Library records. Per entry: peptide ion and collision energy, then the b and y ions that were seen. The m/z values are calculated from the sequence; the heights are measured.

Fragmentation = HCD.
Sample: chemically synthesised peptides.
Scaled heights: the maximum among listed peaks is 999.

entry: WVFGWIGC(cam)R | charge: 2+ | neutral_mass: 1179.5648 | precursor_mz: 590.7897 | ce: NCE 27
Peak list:
• 175.119 13 <y1>
• 286.155 278 <b2>
• 335.150 7 <y2>
• 346.171 15 <y5++>
• 392.171 125 <y3>
• 433.223 23 <b3>
• 448.216 38 <y7++>
• 490.245 13 <b4>
• 497.750 5 <y8++>
• 505.255 155 <y4>
• 676.324 13 <b5>
• 691.334 71 <y5>
• 748.356 270 <y6>
• 789.408 10 <b6>
• 895.424 999 <y7>
• 994.493 90 <y8>

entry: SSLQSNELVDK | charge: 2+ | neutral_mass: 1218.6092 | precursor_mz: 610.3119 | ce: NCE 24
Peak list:
• 147.113 114 <y1>
• 175.071 172 <b2>
• 262.140 361 <y2>
• 288.155 128 <b3>
• 361.208 156 <y3>
• 416.214 179 <b4>
• 466.738 173 <y8++>
• 474.292 94 <y4>
• 503.246 44 <b5>
• 523.280 604 <y9++>
• 566.796 88 <y10++>
• 603.335 50 <y5>
• 717.378 173 <y6>
• 746.332 45 <b7>
• 804.410 999 <y7>
• 859.416 44 <b8>
• 932.468 616 <y8>
• 958.484 65 <b9>
• 1045.552 138 <y9>

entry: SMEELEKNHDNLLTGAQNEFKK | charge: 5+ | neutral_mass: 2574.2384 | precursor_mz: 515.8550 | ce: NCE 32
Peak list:
• 147.113 383 <y1>
• 219.080 295 <b2>
• 275.208 210 <y2>
• 348.122 100 <b3>
• 397.214 69 <y6++>
• 422.276 303 <y3>
• 432.732 163 <y7++>
• 443.191 62 <b11+++>
• 461.243 473 <y8++>
• 477.165 115 <b4>
• 511.767 999 <y9++>
• 551.319 182 <y4>
• 568.309 259 <y10++>
• 607.261 144 <b10++>
• 664.283 517 <b11++>
• 665.362 454 <y5>
• 700.367 113 <y18+++>
• 720.825 218 <b12++>
• 743.382 63 <y19+++>
• 793.420 226 <y6>
• 856.401 57 <b15++>
• 864.457 108 <y7>
• 921.479 262 <y8>
• 993.506 54 <y17++>
• 1022.527 229 <y9>
• 1135.611 57 <y10>

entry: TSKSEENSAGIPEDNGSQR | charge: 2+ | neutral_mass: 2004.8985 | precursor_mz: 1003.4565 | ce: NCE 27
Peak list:
• 175.119 26 <y1>
• 317.182 29 <b3>
• 404.214 31 <b4>
• 447.231 30 <y4>
• 561.274 196 <y5>
• 662.299 42 <b6>
• 676.301 56 <y6>
• 776.342 51 <b7>
• 863.374 49 <b8>
• 902.396 999 <y8>
• 909.417 78 <y17++>
• 934.411 46 <b9>
• 991.433 46 <b10>
• 1015.480 46 <y9>
• 1072.502 208 <y10>
• 1104.517 320 <b11>
• 1143.539 110 <y11>
• 1230.571 105 <y12>
• 1344.614 95 <y13>
• 1445.639 55 <b14>
• 1473.656 75 <y14>
• 1602.699 51 <y15>
• 1689.731 117 <y16>

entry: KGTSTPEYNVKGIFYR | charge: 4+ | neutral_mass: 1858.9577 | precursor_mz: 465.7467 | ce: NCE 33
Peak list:
• 169.595 19 <y2++>
• 175.119 552 <y1>
• 186.124 262 <b2>
• 243.129 26 <y3++>
• 287.171 117 <b3>
• 338.182 301 <y2>
• 374.203 264 <b4>
• 387.213 23 <y9+++>
• 392.229 183 <y6++>
• 430.228 12 <y10+++>
• 441.763 83 <y7++>
• 462.579 487 <y11+++>
• 475.251 397 <b5>
• 485.251 326 <y3>
• 496.261 16 <y12+++>
• 498.785 193 <y8++>
• 508.268 21 <b14+++>
• 580.317 544 <y9++>
• 598.335 124 <y4>
• 644.838 308 <y10++>
• 655.356 999 <y5>
• 693.364 452 <y11++>
• 701.346 60 <b7>
• 783.451 441 <y6>
• 882.520 116 <y7>
• 996.562 76 <y8>
• 1159.626 45 <y9>
• 1288.668 13 <y10>

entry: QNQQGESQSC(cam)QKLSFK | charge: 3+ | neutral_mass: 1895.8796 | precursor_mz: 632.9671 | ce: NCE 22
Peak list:
• 147.113 11 <y1>
• 243.109 102 <b2>
• 371.167 113 <b3>
• 381.213 18 <y3>
• 455.744 19 <y7++>
• 499.260 76 <y8++>
• 563.290 63 <y9++>
• 606.806 325 <y10++>
• 671.327 144 <y11++>
• 699.838 999 <y12++>
• 763.867 471 <y13++>
• 827.896 209 <y14++>
• 884.918 87 <y15++>

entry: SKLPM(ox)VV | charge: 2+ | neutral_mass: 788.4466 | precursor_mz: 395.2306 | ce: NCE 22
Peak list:
• 118.086 541 <y1>
• 216.134 449 <b2>
• 217.155 427 <y2>
• 287.157 876 <b5++>
• 329.218 226 <b3>
• 336.691 229 <b6++>
• 364.190 78 <y3>
• 426.271 79 <b4>
• 461.243 415 <y4>
• 573.307 999 <b5>
• 574.327 615 <y5>
• 672.375 898 <b6>
• 702.422 20 <y6>

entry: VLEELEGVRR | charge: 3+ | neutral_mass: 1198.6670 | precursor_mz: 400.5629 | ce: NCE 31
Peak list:
• 175.119 240 <y1>
• 213.160 94 <b2>
• 244.159 111 <y4++>
• 308.680 37 <y5++>
• 342.202 11 <b3>
• 365.222 292 <y6++>
• 429.743 319 <y7++>
• 487.310 73 <y4>
• 494.265 999 <y8++>
• 550.807 741 <y9++>
• 616.353 56 <y5>
• 729.437 30 <y6>
• 858.479 14 <y7>

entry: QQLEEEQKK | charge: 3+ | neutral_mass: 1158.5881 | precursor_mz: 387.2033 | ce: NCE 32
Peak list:
• 147.113 999 <y1>
• 275.208 309 <y2>
• 452.243 338 <y7++>
• 507.249 239 <b8++>
• 532.309 356 <y4>
• 661.352 454 <y5>
• 790.394 390 <y6>

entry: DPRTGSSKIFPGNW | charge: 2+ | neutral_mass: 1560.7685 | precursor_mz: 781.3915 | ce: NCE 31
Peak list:
• 205.097 17 <y1>
• 213.087 2 <b2>
• 319.140 50 <y2>
• 369.188 3 <b3>
• 376.162 19 <y3>
• 415.212 1 <b8++>
• 431.235 5 <y7++>
• 470.236 2 <b4>
• 471.754 2 <b9++>
• 473.214 363 <y4>
• 474.751 1 <y8++>
• 545.288 4 <b10++>
• 593.814 3 <b11++>
• 597.301 2 <y11++>
• 620.283 111 <y5>
• 622.325 59 <b12++>
• 675.352 5 <y12++>
• 679.347 4 <b13++>
• 723.878 999 <y13++>
• 733.367 4 <y6>
• 829.416 5 <b8>
• 861.462 5 <y7>
• 942.500 12 <b9>
• 1089.569 27 <b10>
• 1092.547 2 <y10>
• 1193.595 3 <y11>
• 1243.643 4 <b12>

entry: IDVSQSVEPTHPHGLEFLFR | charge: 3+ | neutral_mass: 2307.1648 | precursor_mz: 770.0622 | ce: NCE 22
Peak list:
• 175.119 80 <y1>
• 229.118 537 <b2>
• 328.187 240 <b3>
• 415.219 186 <b4>
• 543.277 176 <b5>
• 558.303 139 <y9++>
• 626.833 48 <y10++>
• 630.309 133 <b6>
• 711.382 73 <y5>
• 725.883 670 <y12++>
• 729.378 112 <b7>
• 790.404 559 <y13++>
• 839.939 542 <y14++>
• 858.420 80 <b8>
• 883.455 999 <y15++>
• 947.484 367 <y16++>
• 991.000 752 <y17++>
• 1040.534 502 <y18++>

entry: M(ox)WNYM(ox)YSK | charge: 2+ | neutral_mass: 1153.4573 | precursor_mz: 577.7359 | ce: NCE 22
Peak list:
• 147.113 108 <y1>
• 234.145 210 <y2>
• 334.122 409 <b2>
• 397.208 210 <y3>
• 448.165 131 <b3>
• 504.218 18 <y7++>
• 544.244 178 <y4>
• 611.228 83 <b4>
• 707.307 352 <y5>
• 758.264 60 <b5>
• 821.350 999 <y6>
• 921.327 60 <b6>
• 1007.429 215 <y7>
• 1008.359 79 <b7>